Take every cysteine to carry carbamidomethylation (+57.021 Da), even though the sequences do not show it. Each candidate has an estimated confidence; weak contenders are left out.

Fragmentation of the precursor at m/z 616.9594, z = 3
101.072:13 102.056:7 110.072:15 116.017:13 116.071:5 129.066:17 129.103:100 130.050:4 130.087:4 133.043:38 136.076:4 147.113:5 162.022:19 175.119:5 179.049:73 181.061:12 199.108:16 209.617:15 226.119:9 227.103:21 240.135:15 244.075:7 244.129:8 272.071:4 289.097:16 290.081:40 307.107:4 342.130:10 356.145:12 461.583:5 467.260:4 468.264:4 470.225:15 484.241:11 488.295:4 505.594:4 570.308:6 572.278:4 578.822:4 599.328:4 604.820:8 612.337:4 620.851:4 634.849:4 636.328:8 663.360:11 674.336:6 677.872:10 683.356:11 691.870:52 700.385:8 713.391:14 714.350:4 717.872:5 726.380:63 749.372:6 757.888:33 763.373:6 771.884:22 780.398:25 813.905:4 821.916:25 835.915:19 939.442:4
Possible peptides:
1. KDIHRREVYAGGCQC - very high
PTMs: only the fixed ones
Elemental formula: C75H121N27O24S2
Intensity explained: 41%
Ions assigned: y1 = 179.049 | b12++ = 691.870 | y2-NH3 = 290.081 | immonium C(cam) = 133.043 | b13++ = 771.884 | b2-NH3 = 227.103 | b14++ = 835.915 | y2-H2O = 289.097 | immonium H = 110.072 | immonium Q = 101.072 | b12-NH3++ = 683.356 | b11++ = 663.360 | b2-H2O = 226.119 | b2 = 244.129 | immonium E = 102.056 | b13-NH3++ = 763.373 | b7++ = 468.264 | b10++ = 634.849 | immonium Y = 136.076 | b9++ = 599.328 | y2 = 307.107

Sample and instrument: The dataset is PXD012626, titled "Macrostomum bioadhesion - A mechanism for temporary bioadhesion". The sample was taken from Macrostomum lignano. Recorded for this sample: strain: DV1; material: tail tissue; extract: deglycosylated. Proteins were cut into peptides with Lys-N. Fragmentation: HCD; instrument: Q Exactive.